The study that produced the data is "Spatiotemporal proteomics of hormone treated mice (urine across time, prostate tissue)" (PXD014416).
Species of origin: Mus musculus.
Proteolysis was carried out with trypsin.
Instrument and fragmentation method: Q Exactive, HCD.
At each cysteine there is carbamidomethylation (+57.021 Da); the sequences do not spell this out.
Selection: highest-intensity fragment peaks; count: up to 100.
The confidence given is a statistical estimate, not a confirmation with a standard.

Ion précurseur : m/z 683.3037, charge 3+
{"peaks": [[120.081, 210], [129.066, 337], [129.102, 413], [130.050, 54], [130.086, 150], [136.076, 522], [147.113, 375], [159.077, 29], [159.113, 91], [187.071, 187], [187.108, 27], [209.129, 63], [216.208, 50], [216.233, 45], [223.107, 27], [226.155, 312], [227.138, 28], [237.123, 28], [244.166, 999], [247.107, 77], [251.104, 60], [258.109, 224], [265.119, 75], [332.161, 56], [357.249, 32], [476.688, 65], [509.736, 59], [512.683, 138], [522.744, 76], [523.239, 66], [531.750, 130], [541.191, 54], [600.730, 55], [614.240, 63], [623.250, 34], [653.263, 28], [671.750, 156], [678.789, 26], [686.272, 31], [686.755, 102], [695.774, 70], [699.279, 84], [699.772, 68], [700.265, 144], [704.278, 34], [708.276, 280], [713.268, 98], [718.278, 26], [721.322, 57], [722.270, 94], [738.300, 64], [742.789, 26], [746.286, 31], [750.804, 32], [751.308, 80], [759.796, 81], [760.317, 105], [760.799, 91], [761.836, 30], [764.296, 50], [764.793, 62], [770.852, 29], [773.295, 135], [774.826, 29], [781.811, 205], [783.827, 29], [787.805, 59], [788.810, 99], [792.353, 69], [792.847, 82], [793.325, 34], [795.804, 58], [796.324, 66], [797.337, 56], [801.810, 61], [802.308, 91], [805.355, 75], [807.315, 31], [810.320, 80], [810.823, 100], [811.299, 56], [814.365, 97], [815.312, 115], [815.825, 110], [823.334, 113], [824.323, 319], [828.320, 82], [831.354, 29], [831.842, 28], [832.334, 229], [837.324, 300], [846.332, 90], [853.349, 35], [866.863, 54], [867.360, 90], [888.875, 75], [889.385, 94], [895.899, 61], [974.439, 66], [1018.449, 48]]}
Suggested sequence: AGEYSVTYDGFNTFTIPK with a calcium ion in place of two protons (+37.947 Da) (unlocalised)
Match probability: 40%
Other possibilities: none in contention
Measured neutral mass: 2046.889 Da
Labelled peaks:
imm. F	120.081
b2	129.066
y1-H2O	129.102
y1-NH3	130.086
imm. Y	136.076
y1	147.113
y2-H2O	226.155
y2-NH3	227.138
y2	244.166
b3	258.109
y3	357.249
y12(2+)	721.322
y13-H2O(2+)	761.836
y13(2+)	770.852
y14-H2O(2+)	805.355
y14(2+)	814.365
y15(2+)	895.899